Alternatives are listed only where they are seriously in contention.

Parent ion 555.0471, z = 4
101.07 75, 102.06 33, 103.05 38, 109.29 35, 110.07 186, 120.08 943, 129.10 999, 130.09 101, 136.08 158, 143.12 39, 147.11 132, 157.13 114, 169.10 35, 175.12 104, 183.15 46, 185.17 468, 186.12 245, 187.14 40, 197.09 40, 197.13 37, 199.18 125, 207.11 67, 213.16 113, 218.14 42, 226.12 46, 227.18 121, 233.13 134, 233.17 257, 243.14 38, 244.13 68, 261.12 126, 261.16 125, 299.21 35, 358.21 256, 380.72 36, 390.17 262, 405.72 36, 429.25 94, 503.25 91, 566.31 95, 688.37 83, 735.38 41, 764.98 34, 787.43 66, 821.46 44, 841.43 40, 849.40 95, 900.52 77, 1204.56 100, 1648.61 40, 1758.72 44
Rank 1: VLGKPYEIIFSEFQHAPNK (99%)
Theoretical neutral mass: 2216.1630 Da | Bond coverage: 9 of 18 | Protein match: 2-oxoglutarate dehydrogenase E1 component (odhA, P23129) | Cleavage: one end was not made by the enzyme
Assignments:
101.07 75 immonium Q, 102.06 33 immonium E, 103.05 38 ?, 109.29 35 ?, 110.07 186 immonium H, 120.08 943 immonium F, 129.10 999 y1-H2O, 130.09 101 y1-NH3, 136.08 158 immonium Y, 143.12 39 ?, 147.11 132 y1, 157.13 114 ?, 169.10 35 int(AP), 175.12 104 ?, 183.15 46 ?, 185.17 468 a2, 186.12 245 int(GK), 187.14 40 ?, 197.09 40 ?, 197.13 37 ?, 199.18 125 int(II-CO), 207.11 67 ?, 213.16 113 b2, 218.14 42 ?, 226.12 46 ?, 227.18 121 int(II), 233.13 134 int(PY-CO), 233.17 257 ?, 243.14 38 int(EI), 244.13 68 y2-NH3, 261.12 126 int(PY), 261.16 125 y2, 299.21 35 int(LGK), 358.21 256 y3, 380.72 36 ?, 390.17 262 int(PYE), 405.72 36 ?, 429.25 94 y4, 503.25 91 int(PYEI), 566.31 95 y5, 688.37 83 ?, 735.38 41 ?, 764.98 34 ?, 787.43 66 b7, 821.46 44 ?, 841.43 40 y7, 849.40 95 ?, 900.52 77 b8, 1204.56 100 ?, 1648.61 40 ?, 1758.72 44 ?

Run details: Origin (species): Bacillus subtilis subsp. subtilis str. 168. Conditions of this sample: strain: 168. Protease for the digest: trypsin. What were the spectra measured on? Q Exactive.